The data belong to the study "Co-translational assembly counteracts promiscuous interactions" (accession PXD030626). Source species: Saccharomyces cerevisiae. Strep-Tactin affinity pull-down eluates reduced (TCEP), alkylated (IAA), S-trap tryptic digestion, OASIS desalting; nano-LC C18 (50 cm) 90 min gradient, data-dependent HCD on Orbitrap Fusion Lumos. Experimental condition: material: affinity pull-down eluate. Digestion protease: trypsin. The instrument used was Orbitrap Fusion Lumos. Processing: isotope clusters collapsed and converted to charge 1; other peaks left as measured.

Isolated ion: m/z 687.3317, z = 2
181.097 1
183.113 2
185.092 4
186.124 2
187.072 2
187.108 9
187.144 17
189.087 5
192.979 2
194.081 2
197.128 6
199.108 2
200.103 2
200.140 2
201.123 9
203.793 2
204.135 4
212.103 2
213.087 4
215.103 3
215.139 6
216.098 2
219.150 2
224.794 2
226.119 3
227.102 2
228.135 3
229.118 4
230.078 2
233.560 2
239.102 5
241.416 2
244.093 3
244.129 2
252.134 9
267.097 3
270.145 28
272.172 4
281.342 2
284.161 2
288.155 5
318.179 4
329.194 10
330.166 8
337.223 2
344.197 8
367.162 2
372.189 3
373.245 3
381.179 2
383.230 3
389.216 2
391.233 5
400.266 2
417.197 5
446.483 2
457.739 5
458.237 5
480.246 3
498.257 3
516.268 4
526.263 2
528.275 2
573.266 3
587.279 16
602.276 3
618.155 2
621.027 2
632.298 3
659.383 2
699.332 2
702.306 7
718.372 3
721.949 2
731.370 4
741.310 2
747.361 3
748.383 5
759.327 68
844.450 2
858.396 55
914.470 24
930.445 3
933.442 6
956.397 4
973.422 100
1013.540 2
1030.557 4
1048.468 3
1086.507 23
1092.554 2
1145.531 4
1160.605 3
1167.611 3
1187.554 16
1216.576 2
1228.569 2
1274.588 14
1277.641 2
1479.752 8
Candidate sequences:
1. VSTIDVGDEEGPR, probability 0.99
Monoisotopic mass: 1372.6470 Da
Error: +1.3 ppm
Bonds covered: 11 of 12
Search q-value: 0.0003
Protein: tRNA-aminoacylation cofactor ARC1 (ARC1, P46672)
Protein positions: 230-242
Neutral mass: 1372.649 Da
Cleavage: one end was not made by the enzyme
Peak assignments: [(272.172, "y2"), (329.194, "y3"), (458.237, "y4"), (587.279, "y5"), (702.306, "y6"), (759.327, "y7"), (858.396, "y8"), (973.422, "y9"), (1086.507, "y10"), (1187.554, "y11"), (1274.588, "y12"), (187.108, "b2"), (288.155, "b3"), (516.268, "b5"), (741.310, "y7-H2O"), (956.397, "y9-NH3"), (270.145, "b3-H2O"), (383.230, "b4-H2O"), (498.257, "b5-H2O"), (187.072, "internal EG"), (187.144, "internal TI-CO"), (189.087, "internal ST"), (197.128, "internal TI-H2O"), (201.123, "internal ID-CO"), (215.103, "internal DV"), (215.139, "internal TI"), (229.118, "internal ID"), (330.166, "internal TID"), (417.197, "internal STID")]